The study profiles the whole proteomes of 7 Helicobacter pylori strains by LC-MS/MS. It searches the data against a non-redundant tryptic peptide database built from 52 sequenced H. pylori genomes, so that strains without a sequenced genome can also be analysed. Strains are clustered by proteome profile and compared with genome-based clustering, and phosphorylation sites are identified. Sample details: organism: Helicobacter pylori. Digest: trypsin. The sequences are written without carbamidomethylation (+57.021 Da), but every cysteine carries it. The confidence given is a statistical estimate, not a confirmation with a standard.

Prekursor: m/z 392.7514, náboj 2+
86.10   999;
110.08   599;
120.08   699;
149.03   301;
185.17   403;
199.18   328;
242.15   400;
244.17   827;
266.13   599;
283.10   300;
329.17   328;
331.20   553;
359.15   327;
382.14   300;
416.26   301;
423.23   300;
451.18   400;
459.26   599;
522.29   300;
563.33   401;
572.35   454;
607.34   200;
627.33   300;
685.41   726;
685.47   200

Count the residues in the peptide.
The peptide has 7 residues.

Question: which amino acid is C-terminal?
K = lysine.

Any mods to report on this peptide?
No.

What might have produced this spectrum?
VLIQSPK
Conf.: 99%

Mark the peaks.
185.17 = a2; 244.17 = y2; 331.20 = y3; 459.26 = y4; 572.35 = y5; 685.41 = y6

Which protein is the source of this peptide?
2,3-bisphosphoglycerate-independent phosphoglycerate mutase (gpmI, P56196, Helicobacter pylori), residues 342 to 348.